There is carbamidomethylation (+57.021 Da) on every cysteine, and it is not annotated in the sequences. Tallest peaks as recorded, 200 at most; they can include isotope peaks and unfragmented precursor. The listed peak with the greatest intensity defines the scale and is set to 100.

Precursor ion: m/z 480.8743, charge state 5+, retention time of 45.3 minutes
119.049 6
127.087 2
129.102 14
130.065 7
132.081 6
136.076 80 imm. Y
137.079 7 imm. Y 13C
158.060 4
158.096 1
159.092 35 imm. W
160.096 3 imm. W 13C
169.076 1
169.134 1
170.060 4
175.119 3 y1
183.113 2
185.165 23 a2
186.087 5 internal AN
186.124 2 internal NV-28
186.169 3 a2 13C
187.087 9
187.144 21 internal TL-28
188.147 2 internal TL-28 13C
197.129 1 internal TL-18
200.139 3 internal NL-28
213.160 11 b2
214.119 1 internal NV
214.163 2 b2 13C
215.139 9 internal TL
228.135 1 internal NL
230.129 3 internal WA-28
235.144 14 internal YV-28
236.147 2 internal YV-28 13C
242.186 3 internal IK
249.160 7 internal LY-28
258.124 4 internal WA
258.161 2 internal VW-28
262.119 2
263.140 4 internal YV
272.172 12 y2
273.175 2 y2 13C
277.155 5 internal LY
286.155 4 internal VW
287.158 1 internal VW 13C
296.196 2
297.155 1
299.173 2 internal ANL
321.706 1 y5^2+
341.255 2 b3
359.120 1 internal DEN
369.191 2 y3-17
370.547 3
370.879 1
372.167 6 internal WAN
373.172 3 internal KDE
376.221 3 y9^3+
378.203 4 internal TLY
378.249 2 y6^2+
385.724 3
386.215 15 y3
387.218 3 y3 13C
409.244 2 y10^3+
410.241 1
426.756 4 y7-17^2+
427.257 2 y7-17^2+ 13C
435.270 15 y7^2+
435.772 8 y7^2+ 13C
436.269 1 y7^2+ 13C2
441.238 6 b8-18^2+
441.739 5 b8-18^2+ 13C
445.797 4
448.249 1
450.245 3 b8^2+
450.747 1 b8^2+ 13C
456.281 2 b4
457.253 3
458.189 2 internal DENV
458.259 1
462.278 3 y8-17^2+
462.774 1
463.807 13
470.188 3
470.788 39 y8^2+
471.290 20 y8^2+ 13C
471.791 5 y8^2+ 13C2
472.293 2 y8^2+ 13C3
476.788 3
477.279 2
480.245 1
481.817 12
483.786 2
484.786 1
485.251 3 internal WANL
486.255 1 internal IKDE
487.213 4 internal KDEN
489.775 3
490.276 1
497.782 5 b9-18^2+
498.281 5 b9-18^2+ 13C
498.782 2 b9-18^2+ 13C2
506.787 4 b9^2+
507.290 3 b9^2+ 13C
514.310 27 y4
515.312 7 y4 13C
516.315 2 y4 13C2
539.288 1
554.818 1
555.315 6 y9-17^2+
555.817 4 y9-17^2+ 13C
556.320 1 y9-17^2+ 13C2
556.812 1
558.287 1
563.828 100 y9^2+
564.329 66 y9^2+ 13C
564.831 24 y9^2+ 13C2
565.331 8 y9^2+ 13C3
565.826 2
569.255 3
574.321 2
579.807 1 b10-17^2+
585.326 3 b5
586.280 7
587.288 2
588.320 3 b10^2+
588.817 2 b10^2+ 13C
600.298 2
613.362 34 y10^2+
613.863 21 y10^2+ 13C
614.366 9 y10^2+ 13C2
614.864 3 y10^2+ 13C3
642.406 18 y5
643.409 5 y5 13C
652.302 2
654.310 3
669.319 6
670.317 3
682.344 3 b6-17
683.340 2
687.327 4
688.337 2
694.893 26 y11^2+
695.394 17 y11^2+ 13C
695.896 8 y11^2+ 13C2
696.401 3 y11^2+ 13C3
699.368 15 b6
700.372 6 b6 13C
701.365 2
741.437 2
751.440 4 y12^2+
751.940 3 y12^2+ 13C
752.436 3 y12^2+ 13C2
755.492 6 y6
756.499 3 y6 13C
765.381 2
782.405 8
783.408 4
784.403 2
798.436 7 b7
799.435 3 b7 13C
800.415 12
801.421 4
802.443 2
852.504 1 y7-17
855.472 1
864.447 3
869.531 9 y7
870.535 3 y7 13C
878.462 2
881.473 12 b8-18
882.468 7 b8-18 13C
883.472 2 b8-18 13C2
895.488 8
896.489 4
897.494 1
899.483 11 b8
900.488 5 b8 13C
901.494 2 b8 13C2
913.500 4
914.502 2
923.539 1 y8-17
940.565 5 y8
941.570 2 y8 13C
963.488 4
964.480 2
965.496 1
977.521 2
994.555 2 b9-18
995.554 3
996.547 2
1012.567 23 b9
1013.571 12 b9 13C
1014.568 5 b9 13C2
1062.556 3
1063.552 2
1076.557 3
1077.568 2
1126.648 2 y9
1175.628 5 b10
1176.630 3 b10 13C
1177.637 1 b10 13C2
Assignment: VIKDENVTLYVWANLKKNPR - secure, 99%
Modifications: none | Precursor neutral mass: 2399.335 Da | Order not fixed by the main ion series: V1-I2

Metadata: Sample: Homo sapiens. Digested with trypsin. How were the ions fragmented? By HCD.